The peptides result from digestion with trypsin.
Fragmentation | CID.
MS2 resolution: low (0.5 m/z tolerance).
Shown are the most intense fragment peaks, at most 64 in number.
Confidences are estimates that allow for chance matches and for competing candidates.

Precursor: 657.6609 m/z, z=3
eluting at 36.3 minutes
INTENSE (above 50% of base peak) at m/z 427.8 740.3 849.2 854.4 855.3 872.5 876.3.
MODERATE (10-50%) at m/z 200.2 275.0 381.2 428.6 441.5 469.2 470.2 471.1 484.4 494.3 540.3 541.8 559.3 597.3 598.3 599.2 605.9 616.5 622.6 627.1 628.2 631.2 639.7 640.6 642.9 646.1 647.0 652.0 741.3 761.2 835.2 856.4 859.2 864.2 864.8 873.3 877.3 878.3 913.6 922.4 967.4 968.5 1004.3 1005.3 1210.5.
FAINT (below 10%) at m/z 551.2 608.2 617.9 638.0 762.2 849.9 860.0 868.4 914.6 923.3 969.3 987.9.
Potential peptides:
1. [Carbamidomethyl]-AVNREINLQDYEGHQK [0.75]
Marked peaks:
- y2, 275.0
- y6++, 381.2
- b7++, 427.8
- y4, 469.2
- y4 isotope, 470.2
- b8++, 484.4
- y9++, 559.3
- y5, 598.3
- y5 isotope, 599.2
- b10++, 605.9
- y10++, 616.5
- b5, 627.1
- b6, 740.3
- b6 isotope, 741.3
- y6, 761.2
- y6 isotope, 762.2
- b14++, 849.2
- b7, 854.4
- y7-NH3, 859.2
- y14++, 872.5
- y7, 876.3
- y7 isotope, 877.3
- y15++, 922.4
- b8, 967.4
- b8 isotope, 968.5
- y8, 1004.3
- y8 isotope, 1005.3
- b10, 1210.5